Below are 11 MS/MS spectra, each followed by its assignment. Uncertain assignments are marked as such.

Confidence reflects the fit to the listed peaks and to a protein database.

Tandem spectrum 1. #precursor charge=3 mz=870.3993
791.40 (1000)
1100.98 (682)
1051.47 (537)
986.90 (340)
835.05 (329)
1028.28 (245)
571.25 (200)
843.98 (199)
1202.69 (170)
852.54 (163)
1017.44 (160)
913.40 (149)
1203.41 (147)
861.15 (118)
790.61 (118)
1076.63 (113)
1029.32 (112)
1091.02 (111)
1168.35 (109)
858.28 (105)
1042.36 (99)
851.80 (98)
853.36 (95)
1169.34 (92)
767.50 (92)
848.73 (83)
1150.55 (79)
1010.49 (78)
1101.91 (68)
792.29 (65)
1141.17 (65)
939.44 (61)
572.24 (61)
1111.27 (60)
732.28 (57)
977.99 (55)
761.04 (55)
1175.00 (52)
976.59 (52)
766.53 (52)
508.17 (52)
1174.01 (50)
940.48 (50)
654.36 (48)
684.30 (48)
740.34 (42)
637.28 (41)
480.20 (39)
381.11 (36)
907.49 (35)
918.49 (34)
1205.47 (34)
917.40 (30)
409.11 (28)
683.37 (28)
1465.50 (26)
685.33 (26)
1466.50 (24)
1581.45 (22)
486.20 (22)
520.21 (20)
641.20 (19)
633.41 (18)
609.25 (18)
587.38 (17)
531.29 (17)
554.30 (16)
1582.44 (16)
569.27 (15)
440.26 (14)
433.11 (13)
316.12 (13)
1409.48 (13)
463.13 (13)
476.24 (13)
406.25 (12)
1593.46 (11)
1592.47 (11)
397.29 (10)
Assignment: GFGFVEFEDPR[+10.0083]DADDAVYELDGK[+8.0142] - confident, 99%
Modifications: a heavy SILAC label on R11 and a heavy SILAC label on K23
Calculated monoisotopic mass: 2608.1724 Da
Bond coverage: 9 of 22
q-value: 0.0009
Residues the ladder does not order: F2-F4, F7-E8, P10-D12, A13-D14, D15-V17, Y18-K23
Marked peaks: 791.40 -> y14²⁺, 1100.98 -> y19²⁺, 1051.47 -> y18²⁺, 986.90 -> y17²⁺, 1028.28 -> b9, 1017.44 -> y9, 913.40 -> b8 or y16²⁺, 1203.41 -> y11, 1076.63 -> b19-H2O²⁺, 1029.32 -> b9 M+1, 1042.36 -> y18-H2O²⁺, 851.80 -> y22³⁺, 848.73 -> y15²⁺, 1010.49 -> b9-H2O, 939.44 -> b17²⁺, 732.28 -> y6, 977.99 -> y17-H2O²⁺, 508.17 -> b5, 637.28 -> b6, 480.20 -> a5, 381.11 -> a4, 409.11 -> b4

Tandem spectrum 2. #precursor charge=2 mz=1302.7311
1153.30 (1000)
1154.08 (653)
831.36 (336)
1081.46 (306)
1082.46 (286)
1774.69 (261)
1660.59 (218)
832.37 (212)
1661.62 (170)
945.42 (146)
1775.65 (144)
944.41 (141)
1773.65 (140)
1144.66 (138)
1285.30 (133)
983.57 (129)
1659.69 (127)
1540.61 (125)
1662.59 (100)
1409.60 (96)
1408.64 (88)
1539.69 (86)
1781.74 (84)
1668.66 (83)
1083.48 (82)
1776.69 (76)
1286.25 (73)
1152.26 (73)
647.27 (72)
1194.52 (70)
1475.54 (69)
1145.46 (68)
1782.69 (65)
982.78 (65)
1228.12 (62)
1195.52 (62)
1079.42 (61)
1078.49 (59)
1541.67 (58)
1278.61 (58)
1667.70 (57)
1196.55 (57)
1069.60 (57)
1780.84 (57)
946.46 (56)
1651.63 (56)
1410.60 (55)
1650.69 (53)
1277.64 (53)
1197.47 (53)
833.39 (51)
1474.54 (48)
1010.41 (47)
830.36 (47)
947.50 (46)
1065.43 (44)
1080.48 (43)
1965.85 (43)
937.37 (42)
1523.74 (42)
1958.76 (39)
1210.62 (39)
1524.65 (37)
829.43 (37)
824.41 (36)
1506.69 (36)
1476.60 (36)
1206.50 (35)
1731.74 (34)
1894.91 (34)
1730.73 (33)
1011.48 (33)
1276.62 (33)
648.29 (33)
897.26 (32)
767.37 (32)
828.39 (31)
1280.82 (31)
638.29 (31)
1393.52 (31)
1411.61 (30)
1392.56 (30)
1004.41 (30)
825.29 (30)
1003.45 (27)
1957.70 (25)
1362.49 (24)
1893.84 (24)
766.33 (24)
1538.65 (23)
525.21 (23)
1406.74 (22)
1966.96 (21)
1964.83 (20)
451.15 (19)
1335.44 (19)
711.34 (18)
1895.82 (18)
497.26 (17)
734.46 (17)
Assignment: WLPAGDALLQMITIHLPSPVTAQK[+4.0251] - confident, 99%
Modifications: a SILAC label on K24
Calculated monoisotopic mass: 2603.4447 Da
Bond coverage: 12 of 23
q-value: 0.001
Residues the ladder does not order: W1-L2, P3-G5, D6-L8, I12-T13, P17-S18, P19-V20, T21-K24
Marked peaks: 1153.30 -> y22²⁺, 831.36 -> y8, 1081.46 -> y10, 1660.59 -> b15, 832.37 -> y8 M+1, 1661.62 -> b15 M+1, 944.41 -> y9, 1773.65 -> b16, 1409.60 -> y13 M+1, 1408.64 -> y13, 1539.69 -> y14, 647.27 -> y6, 1194.52 -> y11, 1195.52 -> y11 M+1, 1278.61 -> y12-NH3, 1667.70 -> y15, 1780.84 -> y16, 1651.63 -> y15-NH3 M+1, 1410.60 -> b13, 1650.69 -> y15-NH3, 1277.64 -> y12-H2O, 1065.43 -> b10, 937.37 -> b9, 1523.74 -> b14, 1524.65 -> b14 M+1, 824.41 -> b8, 1506.69 -> b14-NH3, 1393.52 -> b13-NH3, 1411.61 -> b13 M+1, 1392.56 -> b13-H2O, 525.21 -> b5, 451.15 -> y4

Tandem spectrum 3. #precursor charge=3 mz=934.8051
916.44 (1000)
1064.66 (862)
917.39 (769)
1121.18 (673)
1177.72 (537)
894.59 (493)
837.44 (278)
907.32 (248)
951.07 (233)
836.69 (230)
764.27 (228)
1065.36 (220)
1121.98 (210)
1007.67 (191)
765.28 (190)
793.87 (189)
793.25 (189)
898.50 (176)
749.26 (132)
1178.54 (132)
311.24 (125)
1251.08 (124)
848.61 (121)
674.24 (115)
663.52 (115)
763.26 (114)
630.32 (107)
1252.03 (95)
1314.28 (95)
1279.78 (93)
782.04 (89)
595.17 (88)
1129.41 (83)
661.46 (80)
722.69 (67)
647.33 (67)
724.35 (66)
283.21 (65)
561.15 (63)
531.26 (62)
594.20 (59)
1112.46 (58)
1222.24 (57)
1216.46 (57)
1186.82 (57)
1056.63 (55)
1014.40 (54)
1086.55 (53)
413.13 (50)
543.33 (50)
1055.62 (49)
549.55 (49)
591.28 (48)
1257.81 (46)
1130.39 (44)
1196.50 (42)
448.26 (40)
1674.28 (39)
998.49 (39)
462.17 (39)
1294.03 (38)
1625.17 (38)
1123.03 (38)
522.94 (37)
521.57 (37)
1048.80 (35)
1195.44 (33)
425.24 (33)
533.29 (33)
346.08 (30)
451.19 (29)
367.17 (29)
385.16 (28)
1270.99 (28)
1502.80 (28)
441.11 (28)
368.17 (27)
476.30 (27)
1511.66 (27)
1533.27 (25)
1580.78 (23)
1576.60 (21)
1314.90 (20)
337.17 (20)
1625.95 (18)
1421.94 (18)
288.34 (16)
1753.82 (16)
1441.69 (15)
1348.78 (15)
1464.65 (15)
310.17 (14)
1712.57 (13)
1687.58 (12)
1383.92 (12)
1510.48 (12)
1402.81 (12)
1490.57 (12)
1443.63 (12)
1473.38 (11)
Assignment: DGAGFLINLIDSPGHVDFSSEVTAALR selected as M+1 - probable, 90%
Modifications: none
Calculated monoisotopic mass: 2800.4032 Da
Bond coverage: 17 of 26
Residues the ladder does not order: D1-A3, P13-V16, D17-E21
Marked peaks: 916.44 -> y9-NH3, 1064.66 -> y20²⁺, 1121.18 -> y21²⁺, 1177.72 -> y22²⁺, 894.59 -> y17²⁺, 951.07 -> y18²⁺, 836.69 -> y16²⁺, 1007.67 -> y19²⁺, 793.87 -> y15²⁺, 1251.08 -> y23²⁺, 674.24 -> b7, 630.32 -> y6, 1314.28 -> b26²⁺, 1279.78 -> y24²⁺, 1129.41 -> b11, 283.21 -> b4-H2O, 561.15 -> b6, 531.26 -> y5, 1222.24 -> b24²⁺, 1216.46 -> b12, 1186.82 -> b23²⁺, 1014.40 -> b10, 1086.55 -> b21²⁺, 543.33 -> b6-H2O, 1257.81 -> b25²⁺, 1130.39 -> b11 M+1, 448.26 -> b5, 1195.44 -> y11, 533.29 -> a6

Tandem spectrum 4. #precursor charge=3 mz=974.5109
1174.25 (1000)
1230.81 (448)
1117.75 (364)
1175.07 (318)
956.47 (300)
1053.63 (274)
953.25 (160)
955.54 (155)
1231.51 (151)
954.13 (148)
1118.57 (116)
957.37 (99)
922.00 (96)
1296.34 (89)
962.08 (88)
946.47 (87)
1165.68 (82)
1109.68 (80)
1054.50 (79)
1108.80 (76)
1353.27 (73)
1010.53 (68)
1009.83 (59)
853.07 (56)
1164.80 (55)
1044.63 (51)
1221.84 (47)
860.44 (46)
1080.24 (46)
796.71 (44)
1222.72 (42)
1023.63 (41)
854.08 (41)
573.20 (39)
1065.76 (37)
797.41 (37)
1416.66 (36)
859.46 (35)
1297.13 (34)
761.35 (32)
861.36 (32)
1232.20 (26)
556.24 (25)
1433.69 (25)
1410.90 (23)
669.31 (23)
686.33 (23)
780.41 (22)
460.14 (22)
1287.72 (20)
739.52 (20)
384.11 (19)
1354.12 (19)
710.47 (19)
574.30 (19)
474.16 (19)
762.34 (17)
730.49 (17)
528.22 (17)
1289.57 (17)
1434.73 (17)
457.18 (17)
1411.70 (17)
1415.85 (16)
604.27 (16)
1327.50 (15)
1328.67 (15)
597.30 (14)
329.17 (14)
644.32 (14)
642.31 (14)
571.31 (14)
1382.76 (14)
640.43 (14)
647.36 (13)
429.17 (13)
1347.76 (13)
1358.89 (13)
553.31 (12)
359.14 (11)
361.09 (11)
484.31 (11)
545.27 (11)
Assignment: VDNMIIQSISLLDQLDK[+6.0201]DINTFSMR[+6.0201] - confident, 99%
Modifications: a heavy SILAC label on K17 and a heavy SILAC label on R25
Calculated monoisotopic mass: 2920.5077 Da
Bond coverage: 4 of 24
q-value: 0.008
Residues the ladder does not order: V1-M4, Q7-I19, N20-R25
Marked peaks: 1231.51 -> y21²⁺, 1109.68 -> y19-H2O²⁺, 573.20 -> b5, 797.41 -> b7-NH3, 761.35 -> y6, 556.24 -> b5-NH3, 669.31 -> b6-NH3, 686.33 -> b6, 460.14 -> b4, 574.30 -> b5 M+1, 762.34 -> y6 M+1

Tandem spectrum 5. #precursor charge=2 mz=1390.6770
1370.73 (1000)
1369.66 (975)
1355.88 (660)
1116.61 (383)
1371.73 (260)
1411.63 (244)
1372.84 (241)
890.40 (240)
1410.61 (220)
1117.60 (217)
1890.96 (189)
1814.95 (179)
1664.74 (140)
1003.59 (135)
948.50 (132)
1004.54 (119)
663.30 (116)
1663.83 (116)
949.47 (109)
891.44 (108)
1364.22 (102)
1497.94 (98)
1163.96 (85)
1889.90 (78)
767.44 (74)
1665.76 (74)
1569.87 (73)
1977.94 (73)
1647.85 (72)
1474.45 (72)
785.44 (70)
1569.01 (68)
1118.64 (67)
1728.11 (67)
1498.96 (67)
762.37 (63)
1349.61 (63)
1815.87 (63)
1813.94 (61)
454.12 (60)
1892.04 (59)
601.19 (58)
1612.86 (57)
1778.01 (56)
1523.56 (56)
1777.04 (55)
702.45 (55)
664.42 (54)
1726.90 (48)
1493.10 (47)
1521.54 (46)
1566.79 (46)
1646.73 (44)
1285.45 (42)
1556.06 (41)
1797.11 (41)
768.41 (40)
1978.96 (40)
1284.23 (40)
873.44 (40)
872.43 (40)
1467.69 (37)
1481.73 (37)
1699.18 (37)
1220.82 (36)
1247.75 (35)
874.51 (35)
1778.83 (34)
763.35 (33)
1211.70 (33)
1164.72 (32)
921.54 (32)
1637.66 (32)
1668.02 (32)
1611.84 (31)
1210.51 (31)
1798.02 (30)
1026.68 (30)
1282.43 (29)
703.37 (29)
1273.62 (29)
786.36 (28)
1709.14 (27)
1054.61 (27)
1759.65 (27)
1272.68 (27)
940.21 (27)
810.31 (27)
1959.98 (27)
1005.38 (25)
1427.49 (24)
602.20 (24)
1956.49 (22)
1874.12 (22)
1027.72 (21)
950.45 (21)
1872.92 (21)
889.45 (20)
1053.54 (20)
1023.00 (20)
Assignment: QAFAPFGPIKSIDMSWDSVTM[+15.9949]KHK[+43.0058] - unlikely, 25%
Marked peaks: 1355.88 -> b13-NH3, 1116.61 -> a11, 1163.96 -> b21²⁺, 785.44 -> y6-NH3, 762.37 -> y12²⁺, 1778.01 -> b16 M+1, 1523.56 -> y12, 1777.04 -> b16, 702.45 -> b7-NH3, 872.43 -> y7-NH3, 786.36 -> y6-NH3 M+1, 889.45 -> y7

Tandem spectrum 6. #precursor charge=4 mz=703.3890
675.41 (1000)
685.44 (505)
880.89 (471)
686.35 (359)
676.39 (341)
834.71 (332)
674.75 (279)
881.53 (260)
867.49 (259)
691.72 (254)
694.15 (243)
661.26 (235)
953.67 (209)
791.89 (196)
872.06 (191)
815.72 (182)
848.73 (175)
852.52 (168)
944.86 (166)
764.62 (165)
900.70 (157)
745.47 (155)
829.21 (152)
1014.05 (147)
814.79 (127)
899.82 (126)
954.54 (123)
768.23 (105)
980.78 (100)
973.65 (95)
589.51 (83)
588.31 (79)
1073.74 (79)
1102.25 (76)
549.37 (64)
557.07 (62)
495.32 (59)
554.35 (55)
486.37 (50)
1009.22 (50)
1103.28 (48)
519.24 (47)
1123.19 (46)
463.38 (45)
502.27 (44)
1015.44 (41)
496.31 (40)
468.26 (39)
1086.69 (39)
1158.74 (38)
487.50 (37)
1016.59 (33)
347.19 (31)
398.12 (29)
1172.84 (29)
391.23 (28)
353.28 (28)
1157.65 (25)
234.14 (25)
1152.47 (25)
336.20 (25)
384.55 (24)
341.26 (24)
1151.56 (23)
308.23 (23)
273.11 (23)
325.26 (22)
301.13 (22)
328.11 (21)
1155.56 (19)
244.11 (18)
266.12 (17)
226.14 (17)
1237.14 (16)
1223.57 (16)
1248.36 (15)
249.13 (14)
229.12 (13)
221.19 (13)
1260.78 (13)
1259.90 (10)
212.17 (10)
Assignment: IPVQAVWAGWGHASENPK[+57.0215]LPELLLK - unlikely, 35%; else [+57.0215]-IPVQAVWAGWGHASENPKLPELLLK - unlikely, 15%; else IPVQAVWAGWGH[+57.0215]ASENPKLPELLLK - unlikely, 10%
Marked peaks, taking the likeliest candidate: 834.71 -> y22³⁺, 867.49 -> y23³⁺, 791.89 -> y21³⁺, 944.86 -> y16²⁺, 900.70 -> b17²⁺, 768.23 -> y20³⁺, 973.65 -> y17²⁺, 1102.25 -> y19²⁺, 554.35 -> y9²⁺, 486.37 -> y4, 1009.22 -> y18²⁺, 468.26 -> y4-H2O, 1151.56 -> y20²⁺, 308.23 -> y5²⁺

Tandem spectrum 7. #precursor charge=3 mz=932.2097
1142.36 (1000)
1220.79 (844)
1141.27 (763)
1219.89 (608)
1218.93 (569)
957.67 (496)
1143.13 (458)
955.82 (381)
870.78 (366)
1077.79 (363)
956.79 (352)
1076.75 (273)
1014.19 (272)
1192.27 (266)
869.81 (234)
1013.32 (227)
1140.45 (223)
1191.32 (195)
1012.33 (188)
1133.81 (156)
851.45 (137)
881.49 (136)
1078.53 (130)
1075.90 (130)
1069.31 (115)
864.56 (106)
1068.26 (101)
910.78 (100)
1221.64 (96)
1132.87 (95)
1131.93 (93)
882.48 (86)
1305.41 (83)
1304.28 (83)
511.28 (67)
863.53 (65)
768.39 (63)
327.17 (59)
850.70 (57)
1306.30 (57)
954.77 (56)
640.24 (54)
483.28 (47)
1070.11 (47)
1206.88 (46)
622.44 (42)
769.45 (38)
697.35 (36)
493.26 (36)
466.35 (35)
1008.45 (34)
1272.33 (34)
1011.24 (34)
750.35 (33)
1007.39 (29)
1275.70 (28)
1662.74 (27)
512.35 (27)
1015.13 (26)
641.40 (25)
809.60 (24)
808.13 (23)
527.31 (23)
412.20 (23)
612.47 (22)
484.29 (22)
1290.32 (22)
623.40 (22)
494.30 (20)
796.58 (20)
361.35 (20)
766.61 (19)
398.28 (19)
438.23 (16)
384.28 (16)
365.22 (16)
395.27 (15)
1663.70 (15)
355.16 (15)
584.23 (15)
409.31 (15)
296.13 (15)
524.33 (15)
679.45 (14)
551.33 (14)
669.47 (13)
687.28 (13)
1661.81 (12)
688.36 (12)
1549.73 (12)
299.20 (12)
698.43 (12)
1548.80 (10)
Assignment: no confident match

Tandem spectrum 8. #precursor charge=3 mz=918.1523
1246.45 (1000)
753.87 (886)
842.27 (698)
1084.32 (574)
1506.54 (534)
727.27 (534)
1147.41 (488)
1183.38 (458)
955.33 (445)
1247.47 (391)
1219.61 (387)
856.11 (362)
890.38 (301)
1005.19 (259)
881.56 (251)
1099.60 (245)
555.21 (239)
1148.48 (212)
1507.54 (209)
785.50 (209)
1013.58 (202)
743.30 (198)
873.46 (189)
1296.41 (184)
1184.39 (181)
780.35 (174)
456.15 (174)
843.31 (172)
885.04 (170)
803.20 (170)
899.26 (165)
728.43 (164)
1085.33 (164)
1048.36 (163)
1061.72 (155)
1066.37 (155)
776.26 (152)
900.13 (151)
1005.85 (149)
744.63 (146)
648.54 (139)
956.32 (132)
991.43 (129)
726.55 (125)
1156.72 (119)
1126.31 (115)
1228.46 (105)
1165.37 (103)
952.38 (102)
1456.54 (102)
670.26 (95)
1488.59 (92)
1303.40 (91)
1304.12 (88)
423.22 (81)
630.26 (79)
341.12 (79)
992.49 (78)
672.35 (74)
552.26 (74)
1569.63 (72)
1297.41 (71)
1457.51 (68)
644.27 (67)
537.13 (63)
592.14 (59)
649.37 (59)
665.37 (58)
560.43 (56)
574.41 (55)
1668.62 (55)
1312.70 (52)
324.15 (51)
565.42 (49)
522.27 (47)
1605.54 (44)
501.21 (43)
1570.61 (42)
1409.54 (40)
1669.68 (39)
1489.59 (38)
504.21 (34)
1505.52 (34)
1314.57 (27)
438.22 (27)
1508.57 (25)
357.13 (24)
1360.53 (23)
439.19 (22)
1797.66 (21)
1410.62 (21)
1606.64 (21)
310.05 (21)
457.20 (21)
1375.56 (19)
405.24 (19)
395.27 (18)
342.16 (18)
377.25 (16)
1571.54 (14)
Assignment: unidentified

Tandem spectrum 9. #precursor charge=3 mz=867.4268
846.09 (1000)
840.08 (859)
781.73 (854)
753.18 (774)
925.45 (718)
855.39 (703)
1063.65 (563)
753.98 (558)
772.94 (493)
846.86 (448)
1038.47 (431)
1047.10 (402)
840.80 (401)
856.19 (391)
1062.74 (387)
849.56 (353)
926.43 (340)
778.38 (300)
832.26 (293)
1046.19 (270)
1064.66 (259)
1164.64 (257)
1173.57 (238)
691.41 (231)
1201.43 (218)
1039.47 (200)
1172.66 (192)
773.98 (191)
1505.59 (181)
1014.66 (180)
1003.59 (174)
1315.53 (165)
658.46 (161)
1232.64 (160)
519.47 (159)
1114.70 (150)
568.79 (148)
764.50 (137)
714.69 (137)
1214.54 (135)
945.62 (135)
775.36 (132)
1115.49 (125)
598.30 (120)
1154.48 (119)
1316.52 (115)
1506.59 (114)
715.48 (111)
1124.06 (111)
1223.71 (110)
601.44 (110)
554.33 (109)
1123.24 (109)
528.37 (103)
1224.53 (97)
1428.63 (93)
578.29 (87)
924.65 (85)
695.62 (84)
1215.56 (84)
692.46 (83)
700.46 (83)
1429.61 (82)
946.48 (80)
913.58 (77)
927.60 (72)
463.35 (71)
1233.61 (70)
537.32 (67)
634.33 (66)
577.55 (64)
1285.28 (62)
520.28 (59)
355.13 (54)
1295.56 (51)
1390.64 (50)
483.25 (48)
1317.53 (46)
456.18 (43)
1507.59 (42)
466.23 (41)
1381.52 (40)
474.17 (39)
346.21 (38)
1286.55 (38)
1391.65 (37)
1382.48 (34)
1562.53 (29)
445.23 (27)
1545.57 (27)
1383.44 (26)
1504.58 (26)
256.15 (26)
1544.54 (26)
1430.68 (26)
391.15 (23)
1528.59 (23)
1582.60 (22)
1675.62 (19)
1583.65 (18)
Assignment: EENK[+8.0142]SDM[+15.9949]NTVLNYIFSHAQVTK[+8.0142] - confident, 99%
Modifications: a heavy SILAC label on K4, oxidation on M7 and a heavy SILAC label on K22
Calculated monoisotopic mass: 2599.2559 Da
Bond coverage: 13 of 21
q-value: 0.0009
Residues the ladder does not order: E1-D6, M7-T9, Q19-V20
Marked peaks: 781.73 -> b13²⁺ or y20³⁺, 925.45 -> y8, 772.94 -> b13-H2O²⁺, 1038.47 -> y9, 926.43 -> y8 M+1, 778.38 -> y7, 691.41 -> y6, 1201.43 -> y10, 1039.47 -> y9 M+1, 1315.53 -> y11, 658.46 -> y11²⁺, 1114.70 -> y19²⁺ or b19-H2O²⁺, 764.50 -> y13²⁺, 714.69 -> y12²⁺, 1214.54 -> b21-H2O²⁺, 945.62 -> y16²⁺, 1154.48 -> b10-H2O, 1316.52 -> y11 M+1, 1223.71 -> b21²⁺, 601.44 -> y10²⁺, 554.33 -> y5, 1428.63 -> y12, 578.29 -> b5-H2O, 692.46 -> y6 M+1, 700.46 -> b12²⁺, 1429.61 -> y12 M+1, 463.35 -> y8²⁺, 634.33 -> b11-H2O²⁺, 483.25 -> y4, 466.23 -> y4-NH3, 1381.52 -> b12-H2O, 346.21 -> y6²⁺, 1382.48 -> b12-H2O M+1, 1562.53 -> b13, 256.15 -> y2, 1544.54 -> b13-H2O, 1675.62 -> b14

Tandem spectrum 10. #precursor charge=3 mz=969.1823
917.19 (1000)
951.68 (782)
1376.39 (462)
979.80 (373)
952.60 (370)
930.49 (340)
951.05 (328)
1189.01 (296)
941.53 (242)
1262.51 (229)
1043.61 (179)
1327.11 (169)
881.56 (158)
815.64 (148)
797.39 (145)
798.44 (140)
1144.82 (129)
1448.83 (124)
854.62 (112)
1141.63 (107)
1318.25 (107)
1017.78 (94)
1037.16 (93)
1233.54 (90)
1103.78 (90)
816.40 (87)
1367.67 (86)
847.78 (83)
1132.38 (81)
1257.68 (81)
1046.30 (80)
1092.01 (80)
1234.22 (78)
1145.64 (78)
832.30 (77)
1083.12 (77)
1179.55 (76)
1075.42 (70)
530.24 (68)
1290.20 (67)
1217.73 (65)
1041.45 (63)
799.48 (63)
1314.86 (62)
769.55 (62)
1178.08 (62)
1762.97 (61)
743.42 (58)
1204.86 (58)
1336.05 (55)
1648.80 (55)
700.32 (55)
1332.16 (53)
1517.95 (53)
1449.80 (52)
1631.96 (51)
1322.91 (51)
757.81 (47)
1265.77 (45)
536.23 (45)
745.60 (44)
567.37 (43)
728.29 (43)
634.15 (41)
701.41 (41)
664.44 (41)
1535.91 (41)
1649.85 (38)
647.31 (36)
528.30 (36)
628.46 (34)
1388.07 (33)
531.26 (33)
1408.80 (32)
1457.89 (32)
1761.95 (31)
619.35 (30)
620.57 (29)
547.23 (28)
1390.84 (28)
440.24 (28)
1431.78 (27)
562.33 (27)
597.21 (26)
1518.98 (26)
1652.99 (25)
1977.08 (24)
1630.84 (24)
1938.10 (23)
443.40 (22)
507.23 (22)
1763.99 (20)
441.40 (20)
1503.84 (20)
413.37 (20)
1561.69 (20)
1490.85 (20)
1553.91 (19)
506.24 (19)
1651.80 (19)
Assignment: NVLIFDLGGGTFDVSILTIDDGIFEVK[+8.0142] - confident, 99%
Modifications: a heavy SILAC label on K27
Calculated monoisotopic mass: 2904.5252 Da
Bond coverage: 16 of 26
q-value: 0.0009
Residues the ladder does not order: N1-L3, F5-G8, G10-V14
Marked peaks: 951.68 -> y17-H2O²⁺, 1376.39 -> b26²⁺, 979.80 -> b19-H2O²⁺, 930.49 -> y8, 1189.01 -> b23²⁺, 1262.51 -> b24²⁺, 1043.61 -> y9, 1327.11 -> b25²⁺, 881.56 -> b17²⁺, 815.64 -> y7 or b7, 797.39 -> b7-H2O or y7-H2O, 1144.82 -> y10, 1448.83 -> b14, 854.62 -> b8-H2O, 1017.78 -> y19²⁺, 1037.16 -> b20-H2O²⁺ or y20-H2O²⁺, 1233.54 -> y23²⁺, 1103.78 -> b21²⁺, 1132.38 -> b22²⁺, 1257.68 -> y11, 1046.30 -> y20²⁺ or b20²⁺, 1145.64 -> y10 M+1, 1290.20 -> y24²⁺, 1217.73 -> b12-NH3, 1517.95 -> b15-H2O, 1449.80 -> b14 M+1, 1535.91 -> b15, 1457.89 -> y13, 1761.95 -> b17, 1518.98 -> b15-H2O M+1, 1977.08 -> y18

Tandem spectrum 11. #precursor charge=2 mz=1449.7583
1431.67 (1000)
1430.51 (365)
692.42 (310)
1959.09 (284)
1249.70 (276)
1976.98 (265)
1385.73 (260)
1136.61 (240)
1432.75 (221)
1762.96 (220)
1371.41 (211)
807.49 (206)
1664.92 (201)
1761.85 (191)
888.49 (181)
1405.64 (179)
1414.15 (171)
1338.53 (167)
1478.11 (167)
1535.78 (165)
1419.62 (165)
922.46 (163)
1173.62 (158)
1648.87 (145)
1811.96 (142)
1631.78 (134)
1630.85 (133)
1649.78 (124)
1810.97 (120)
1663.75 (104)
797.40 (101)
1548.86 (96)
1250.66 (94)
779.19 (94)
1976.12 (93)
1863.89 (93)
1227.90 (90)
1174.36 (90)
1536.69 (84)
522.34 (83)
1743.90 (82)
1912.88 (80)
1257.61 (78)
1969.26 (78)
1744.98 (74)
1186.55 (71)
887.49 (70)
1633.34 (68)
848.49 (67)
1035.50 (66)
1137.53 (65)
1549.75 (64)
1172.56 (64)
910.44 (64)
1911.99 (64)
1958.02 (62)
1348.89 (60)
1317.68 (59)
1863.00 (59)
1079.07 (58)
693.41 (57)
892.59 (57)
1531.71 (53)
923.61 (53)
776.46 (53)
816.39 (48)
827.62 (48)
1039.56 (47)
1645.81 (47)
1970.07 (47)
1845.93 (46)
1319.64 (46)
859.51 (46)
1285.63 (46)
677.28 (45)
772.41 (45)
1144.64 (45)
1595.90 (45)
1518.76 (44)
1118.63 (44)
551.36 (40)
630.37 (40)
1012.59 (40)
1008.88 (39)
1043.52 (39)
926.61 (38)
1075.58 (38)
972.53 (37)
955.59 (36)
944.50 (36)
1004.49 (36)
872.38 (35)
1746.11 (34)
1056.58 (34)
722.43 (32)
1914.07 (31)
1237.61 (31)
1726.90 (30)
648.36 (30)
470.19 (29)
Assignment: NVLIFDLGGGTFDVSILTIDDGIFEVK selected as M+1 - probable, 85%
Modifications: none
Calculated monoisotopic mass: 2896.5110 Da
Bond coverage: 13 of 26
Residues the ladder does not order: N1-G8, V14-S15, G22-I23, F24-K27
Marked peaks: 1431.67 -> b14-NH3, 692.42 -> y6, 1959.09 -> b19-NH3, 1249.70 -> y11, 1136.61 -> y10, 1762.96 -> b17 M+1, 807.49 -> y7, 1761.85 -> b17, 1535.78 -> b15, 922.46 -> y8, 1648.87 -> b16, 1811.96 -> y16 M+1, 1631.78 -> b16-H2O M+1, 1630.85 -> b16-H2O, 1649.78 -> b16 M+1, 1810.97 -> y16, 1663.75 -> y15, 797.40 -> b7-H2O, 1548.86 -> y14, 1250.66 -> y11 M+1, 1976.12 -> b19, 1536.69 -> b15 M+1, 522.34 -> y4, 1743.90 -> b17-H2O, 1912.88 -> y17 M+1, 1035.50 -> y9, 1137.53 -> y10 M+1, 1549.75 -> y14 M+1, 1911.99 -> y17, 1958.02 -> b19-H2O, 1863.00 -> b18, 693.41 -> y6 M+1, 923.61 -> y8 M+1, 1645.81 -> y15-H2O, 1845.93 -> b18-NH3, 1518.76 -> b15-NH3, 1118.63 -> y10-H2O, 872.38 -> b8

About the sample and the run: Biological source: Homo sapiens. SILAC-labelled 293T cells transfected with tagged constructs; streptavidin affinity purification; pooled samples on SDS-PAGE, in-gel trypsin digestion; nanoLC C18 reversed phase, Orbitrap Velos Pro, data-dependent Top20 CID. Digestion of the proteins employed trypsin. The peptides were measured on LTQ Orbitrap Velos. Expect fragment mass errors of up to 0.5 m/z.